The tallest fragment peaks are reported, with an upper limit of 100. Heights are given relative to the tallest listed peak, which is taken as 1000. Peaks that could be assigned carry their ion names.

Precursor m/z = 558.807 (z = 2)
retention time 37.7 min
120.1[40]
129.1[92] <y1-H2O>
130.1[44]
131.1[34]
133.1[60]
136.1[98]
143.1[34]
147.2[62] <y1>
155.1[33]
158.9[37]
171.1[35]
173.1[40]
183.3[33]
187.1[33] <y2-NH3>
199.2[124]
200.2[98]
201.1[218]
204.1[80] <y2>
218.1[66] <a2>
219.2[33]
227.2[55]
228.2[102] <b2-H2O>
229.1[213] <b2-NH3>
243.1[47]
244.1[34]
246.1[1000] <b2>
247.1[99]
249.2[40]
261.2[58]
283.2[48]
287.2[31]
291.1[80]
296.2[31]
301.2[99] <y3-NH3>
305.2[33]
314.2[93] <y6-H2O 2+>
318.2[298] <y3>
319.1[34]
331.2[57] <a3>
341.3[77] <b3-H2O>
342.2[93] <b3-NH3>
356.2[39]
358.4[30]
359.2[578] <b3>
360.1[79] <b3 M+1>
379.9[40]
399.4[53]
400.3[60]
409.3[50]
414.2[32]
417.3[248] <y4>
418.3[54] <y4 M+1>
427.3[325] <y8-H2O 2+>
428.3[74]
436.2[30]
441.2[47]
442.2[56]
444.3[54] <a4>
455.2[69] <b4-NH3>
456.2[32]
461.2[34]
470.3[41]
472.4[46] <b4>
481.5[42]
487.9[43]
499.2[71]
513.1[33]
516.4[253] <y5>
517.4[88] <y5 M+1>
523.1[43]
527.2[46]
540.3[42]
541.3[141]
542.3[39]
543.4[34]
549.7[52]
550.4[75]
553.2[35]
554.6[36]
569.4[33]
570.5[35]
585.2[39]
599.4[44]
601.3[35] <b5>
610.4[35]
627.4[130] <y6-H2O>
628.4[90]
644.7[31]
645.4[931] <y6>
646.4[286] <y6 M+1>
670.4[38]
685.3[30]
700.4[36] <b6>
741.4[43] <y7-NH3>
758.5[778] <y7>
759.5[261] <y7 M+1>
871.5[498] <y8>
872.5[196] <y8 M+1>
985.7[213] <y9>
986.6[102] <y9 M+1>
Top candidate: MNLIEVVNGK
Confidence: almost certain, 99%
PTMs: none; Elemental formula: C48H85N13O15S; Theoretical neutral mass: 1115.6009 Da; Intensity explained: 70%; Backbone bonds with an ion: 9 of 9; Protein: Shikimate dehydrogenase (NADP(+)) (aroE, B8I7B9); Organism: Ruminiclostridium cellulolyticum; Observed mass: 1115.599 Da

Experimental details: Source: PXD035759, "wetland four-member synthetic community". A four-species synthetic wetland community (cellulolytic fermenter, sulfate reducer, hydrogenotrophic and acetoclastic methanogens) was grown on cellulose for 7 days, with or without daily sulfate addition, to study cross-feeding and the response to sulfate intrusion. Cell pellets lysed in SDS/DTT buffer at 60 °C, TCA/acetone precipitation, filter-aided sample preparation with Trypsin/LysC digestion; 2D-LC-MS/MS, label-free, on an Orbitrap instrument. Conditions of this sample: organism: Ruminiclostridium cellulolyticum + Desulfovibrio vulgaris + Methanospirillum hungatei + Methanosaeta concilii; strain: H10 + Hildenborough + JF-1 + GP6; material: cells (quad-culture cell pellet); medium: modified VM medium with 10 g/L cellulose. The enzyme used for digestion was trypsin. The mass spectrometer used was LTQ Orbitrap Elite, with HCD as the fragmentation method. Fragment tolerance: 0.5 m/z.